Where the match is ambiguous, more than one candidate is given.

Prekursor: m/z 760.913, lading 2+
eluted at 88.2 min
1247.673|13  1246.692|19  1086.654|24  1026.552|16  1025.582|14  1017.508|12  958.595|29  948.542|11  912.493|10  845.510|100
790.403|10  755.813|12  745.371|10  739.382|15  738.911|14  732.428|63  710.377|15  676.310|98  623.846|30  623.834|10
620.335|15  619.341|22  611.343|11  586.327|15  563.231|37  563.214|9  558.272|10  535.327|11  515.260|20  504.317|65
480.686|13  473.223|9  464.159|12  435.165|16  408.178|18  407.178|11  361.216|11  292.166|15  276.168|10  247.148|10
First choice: (+26.02)-TFC(+57.02)QLILDPIFK, probability 0.90
PTMs: an acetaldehyde adduct on the N-terminus and carbamidomethylation on C3 | Monoisotopic mass: 1519.8109 Da | Bonds covered: 7 of 11 | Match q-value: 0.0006 | Precursor neutral mass: 1519.811 Da | Order taken from the database: T1-F2, P9-K12
Peak identities:
1247.673|13[unknown]  1246.692|19[y10]  1086.654|24[y9]  1026.552|16[unknown]  1025.582|14[unknown]  1017.508|12[b8]  958.595|29[y8]  948.542|11[unknown]  912.493|10[unknown]  845.510|100[y7]
790.403|10[unknown]  755.813|12[unknown]  745.371|10[unknown]  739.382|15[unknown]  738.911|14[unknown]  732.428|63[y6]  710.377|15[unknown]  676.310|98[b5]  623.846|30[y10^2]  623.834|10[unknown]
620.335|15[unknown]  619.341|22[y5]  611.343|11[unknown]  586.327|15[unknown]  563.231|37[b4]  563.214|9[unknown]  558.272|10[unknown]  535.327|11[unknown]  515.260|20[unknown]  504.317|65[y4]
480.686|13[unknown]  473.223|9[unknown]  464.159|12[unknown]  435.165|16[b3]  408.178|18[unknown]  407.178|11[a3]  361.216|11[unknown]  292.166|15[unknown]  276.168|10[y2-H2O]  247.148|10[unknown]

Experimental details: This sample is of Homo sapiens origin. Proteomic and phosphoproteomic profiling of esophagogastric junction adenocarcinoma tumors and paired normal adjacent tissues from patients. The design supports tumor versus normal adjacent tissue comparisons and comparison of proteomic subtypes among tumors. Conditions of this sample: material: esophagogastric junction tissue. Proteins were digested with trypsin. Mass spectrometer used: autoflex.